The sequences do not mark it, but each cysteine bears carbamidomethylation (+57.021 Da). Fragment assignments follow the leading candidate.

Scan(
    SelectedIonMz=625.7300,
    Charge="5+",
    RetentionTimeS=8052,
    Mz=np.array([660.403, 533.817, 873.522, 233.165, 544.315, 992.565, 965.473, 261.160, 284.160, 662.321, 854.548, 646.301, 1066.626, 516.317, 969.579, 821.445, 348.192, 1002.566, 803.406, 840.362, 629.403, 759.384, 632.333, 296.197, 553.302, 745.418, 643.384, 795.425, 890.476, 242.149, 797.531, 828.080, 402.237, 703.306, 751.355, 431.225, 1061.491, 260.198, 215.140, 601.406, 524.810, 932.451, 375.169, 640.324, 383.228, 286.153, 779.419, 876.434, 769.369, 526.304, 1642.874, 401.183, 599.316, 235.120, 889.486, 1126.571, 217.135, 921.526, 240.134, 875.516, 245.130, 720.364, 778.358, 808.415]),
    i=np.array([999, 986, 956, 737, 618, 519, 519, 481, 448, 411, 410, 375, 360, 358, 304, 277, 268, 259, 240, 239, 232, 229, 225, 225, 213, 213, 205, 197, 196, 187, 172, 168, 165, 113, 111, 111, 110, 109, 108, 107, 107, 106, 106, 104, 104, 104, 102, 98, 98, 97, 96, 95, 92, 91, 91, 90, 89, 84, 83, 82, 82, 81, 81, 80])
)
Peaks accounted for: y_2 +LK = 260.198, y_4 +QQ = 516.317, y_5 +L = 629.403, y_7 +PF = 873.522, y_8 +E = 1002.566, y_13++ = 821.445, b_2 +FL = 261.160, b_3 +S = 348.192, b_5 +PV = 544.315, b_6 +V = 643.384, y_18-H2O++ = 1126.571, b_5-H2O = 526.304, a_2 = 233.165, SPV internal = 284.160, PVV internal = 296.197, PNY internal = 375.169, SPVV internal = 383.228, PNYHK internal = 640.324, PNYDNV internal = 703.306, PNYHKE internal = 769.369
Top hit: FLSPVVPNYDNVHPNYHKEPFLQQLK at M+1
Confidence: 85%
Other contenders: another sequence or form, 15%
Calculated mass: 3122.5978 Da; Protein match: Eukaryotic translation initiation factor 3 subunit L (EIF3L, Q9Y262); Neutral mass: 3123.614 Da (M+1 peak); Residues the ladder does not order: F1-L2, P4-V5, P7-H13, P14-K18, P20-F21, L25-K26

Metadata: The specimen is from Homo sapiens. Protease: trypsin. Fragmentation by HCD.